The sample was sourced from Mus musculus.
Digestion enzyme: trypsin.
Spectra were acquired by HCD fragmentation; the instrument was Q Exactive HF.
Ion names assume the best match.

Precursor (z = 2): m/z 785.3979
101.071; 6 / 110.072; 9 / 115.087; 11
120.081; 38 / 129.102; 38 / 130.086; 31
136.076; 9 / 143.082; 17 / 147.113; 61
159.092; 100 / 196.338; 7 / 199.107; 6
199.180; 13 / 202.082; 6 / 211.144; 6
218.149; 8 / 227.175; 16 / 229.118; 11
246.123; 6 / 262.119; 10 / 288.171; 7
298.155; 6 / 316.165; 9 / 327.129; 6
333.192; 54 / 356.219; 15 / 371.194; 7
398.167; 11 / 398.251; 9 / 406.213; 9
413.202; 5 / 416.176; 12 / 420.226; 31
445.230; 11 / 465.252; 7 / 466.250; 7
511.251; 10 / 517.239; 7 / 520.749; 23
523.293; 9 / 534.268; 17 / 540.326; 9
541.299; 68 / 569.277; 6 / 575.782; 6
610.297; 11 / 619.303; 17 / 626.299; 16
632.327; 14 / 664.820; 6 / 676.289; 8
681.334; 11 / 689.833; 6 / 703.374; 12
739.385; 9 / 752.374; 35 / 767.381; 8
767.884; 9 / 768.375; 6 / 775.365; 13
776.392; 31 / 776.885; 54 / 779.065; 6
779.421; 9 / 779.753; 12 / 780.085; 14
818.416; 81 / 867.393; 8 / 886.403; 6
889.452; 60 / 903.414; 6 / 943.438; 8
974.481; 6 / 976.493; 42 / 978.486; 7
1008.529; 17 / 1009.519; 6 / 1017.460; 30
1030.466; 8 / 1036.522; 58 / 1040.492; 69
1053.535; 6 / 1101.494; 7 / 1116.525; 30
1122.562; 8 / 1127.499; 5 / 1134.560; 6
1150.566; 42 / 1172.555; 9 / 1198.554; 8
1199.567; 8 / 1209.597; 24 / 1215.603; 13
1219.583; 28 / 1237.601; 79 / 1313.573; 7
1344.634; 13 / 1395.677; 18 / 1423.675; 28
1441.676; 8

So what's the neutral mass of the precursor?
The m/z less the proton mass (1.00728), all multiplied by 2, is 1568.781 Da.

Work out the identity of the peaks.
{"147.113": "y1 +K", "333.192": "y2 +W", "420.226": "y3 +S", "534.268": "y4 +N", "681.334": "y5 +F", "752.374": "y6 +A", "867.393": "y7 +D", "1030.466": "y8 +Y", "1101.494": "y9 +A", "664.820": "y11^2 +RA", "143.082": "b2 +AA", "398.251": "b4 +VR", "540.326": "b6 +AA", "818.416": "b8 +YD", "889.452": "b9 +A", "445.230": "b9^2", "1036.522": "b10 +F", "1150.566": "b11 +N", "575.782": "b11^2", "1237.601": "b12 +S", "619.303": "b12^2", "1423.675": "b13 +W", "129.102": "y1-H2O", "130.086": "y1-NH3", "316.165": "y2-NH3", "517.239": "y4-NH3", "1219.583": "b12-H2O", "610.297": "b12-H2O^2", "115.087": "a2", "1008.529": "a10", "1209.597": "a12", "1395.677": "a13", "776.392": "prec-H2O^2", "776.885": "prec-NH3^2", "202.082": "int. NS", "262.119": "int. FN", "120.081": "Imm-F", "136.076": "Imm-Y", "159.092": "Imm-W"}

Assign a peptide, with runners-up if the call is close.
{"AAVRAAYDAFNSWK": "99%"}
Likely interfering peptide: AALDGTPGM[Oxidation]IGYGMAK [z=2] - y2 218.149, b4 371.194, y4 406.213, y5 569.277, y6 626.299, y7 739.385, y9 943.438, y10 1040.492, y12 1198.554